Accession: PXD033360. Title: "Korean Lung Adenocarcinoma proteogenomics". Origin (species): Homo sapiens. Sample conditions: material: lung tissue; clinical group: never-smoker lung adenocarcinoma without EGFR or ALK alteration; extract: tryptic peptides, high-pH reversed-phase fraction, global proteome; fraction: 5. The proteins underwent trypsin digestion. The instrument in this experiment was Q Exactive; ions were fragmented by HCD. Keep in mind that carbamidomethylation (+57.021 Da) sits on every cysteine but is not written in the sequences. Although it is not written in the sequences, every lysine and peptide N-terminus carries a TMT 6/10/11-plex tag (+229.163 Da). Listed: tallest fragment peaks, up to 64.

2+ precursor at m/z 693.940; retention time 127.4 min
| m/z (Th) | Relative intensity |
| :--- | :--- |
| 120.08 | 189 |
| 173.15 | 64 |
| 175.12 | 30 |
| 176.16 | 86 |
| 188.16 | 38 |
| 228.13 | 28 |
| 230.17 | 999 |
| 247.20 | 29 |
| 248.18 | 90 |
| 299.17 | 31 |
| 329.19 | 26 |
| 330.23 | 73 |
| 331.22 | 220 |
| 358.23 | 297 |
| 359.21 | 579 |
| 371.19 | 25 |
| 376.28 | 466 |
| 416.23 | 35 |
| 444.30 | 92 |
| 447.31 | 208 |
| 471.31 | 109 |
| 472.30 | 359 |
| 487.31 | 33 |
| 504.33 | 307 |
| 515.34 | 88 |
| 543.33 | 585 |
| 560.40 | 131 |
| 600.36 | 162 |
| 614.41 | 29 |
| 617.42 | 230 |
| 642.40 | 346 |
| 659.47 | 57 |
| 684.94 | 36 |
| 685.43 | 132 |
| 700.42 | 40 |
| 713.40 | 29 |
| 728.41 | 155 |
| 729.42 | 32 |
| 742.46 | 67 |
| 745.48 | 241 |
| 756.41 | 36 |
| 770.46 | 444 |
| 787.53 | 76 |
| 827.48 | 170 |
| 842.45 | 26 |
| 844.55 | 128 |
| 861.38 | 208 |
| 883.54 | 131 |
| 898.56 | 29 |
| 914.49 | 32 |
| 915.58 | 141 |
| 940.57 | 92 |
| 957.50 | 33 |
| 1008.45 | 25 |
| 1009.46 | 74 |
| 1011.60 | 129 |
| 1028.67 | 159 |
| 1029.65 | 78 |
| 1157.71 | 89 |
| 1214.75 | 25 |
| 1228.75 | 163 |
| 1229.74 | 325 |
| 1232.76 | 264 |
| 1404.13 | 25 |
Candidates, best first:
  ELAVQIQK, 99%
Modifications: only the fixed ones
Formula: C57[13C]8H113N13[15N]2O17
Calculated monoisotopic mass: 1385.8648 Da
Cleavages seen: 7 of 7
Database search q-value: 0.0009
From protein: Eukaryotic initiation factor 4A-III (EIF4A3, P38919)
Residues: 117-124
Species: Homo sapiens
Order taken from the database: none
Identified fragments:
mz,ion
376.28,y1
504.33,y2
617.42,y3
745.48,y4
844.55,y5
915.58,y6
1028.67,y7
359.21,b1
472.30,b2
543.33,b3
642.40,b4
770.46,b5
883.54,b6
1011.60,b7
487.31,y2-NH3
898.56,y6-NH3
331.22,a1
444.30,a2
515.34,a3
614.41,a4
742.46,a5
684.94,precursor-H2O++
685.43,precursor-NH3++
228.13,int VQ
299.17,int AVQ
230.17,tag ion